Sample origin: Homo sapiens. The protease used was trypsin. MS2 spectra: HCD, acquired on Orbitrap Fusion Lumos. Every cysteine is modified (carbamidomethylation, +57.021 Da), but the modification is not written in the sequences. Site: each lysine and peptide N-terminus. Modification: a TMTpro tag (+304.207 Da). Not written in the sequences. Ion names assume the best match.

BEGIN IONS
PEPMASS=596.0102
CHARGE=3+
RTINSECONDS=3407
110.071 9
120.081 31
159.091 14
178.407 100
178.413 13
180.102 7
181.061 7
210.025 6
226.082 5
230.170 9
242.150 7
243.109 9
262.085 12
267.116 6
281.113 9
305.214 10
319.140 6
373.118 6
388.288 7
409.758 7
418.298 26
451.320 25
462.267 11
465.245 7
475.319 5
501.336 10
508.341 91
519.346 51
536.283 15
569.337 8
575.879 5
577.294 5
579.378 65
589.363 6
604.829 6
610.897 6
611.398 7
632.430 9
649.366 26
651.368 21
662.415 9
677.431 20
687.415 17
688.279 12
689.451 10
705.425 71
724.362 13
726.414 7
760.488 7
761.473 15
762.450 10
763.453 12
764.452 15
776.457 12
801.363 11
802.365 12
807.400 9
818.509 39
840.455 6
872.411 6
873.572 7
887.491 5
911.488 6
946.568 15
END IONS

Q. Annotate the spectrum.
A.
| m/z | ion |
|---|---|
| 451.320 | y1+ |
| 508.341 | y2+ |
| 579.378 | y3+ |
| 726.414 | y4+ |
| 840.455 | y5+ |
| 418.298 | b1+ |
| 519.346 | b2+ |
| 705.425 | b3+ |
| 818.509 | b4+ |
| 946.568 | b5+ |
| 662.415 | y4-CH4SO+ |
| 776.457 | y5-CH4SO+ |
| 501.336 | b2-H2O+ |
| 687.415 | b3-H2O+ |
| 677.431 | a3+ |
| 242.150 | int LQ |
| 243.109 | int QN |
| 262.085 | int NM(ox) |
| 159.091 | imm W |
| 305.214 | tag ion |

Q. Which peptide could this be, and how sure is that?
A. LTWLQNM(ox)AGK (secure)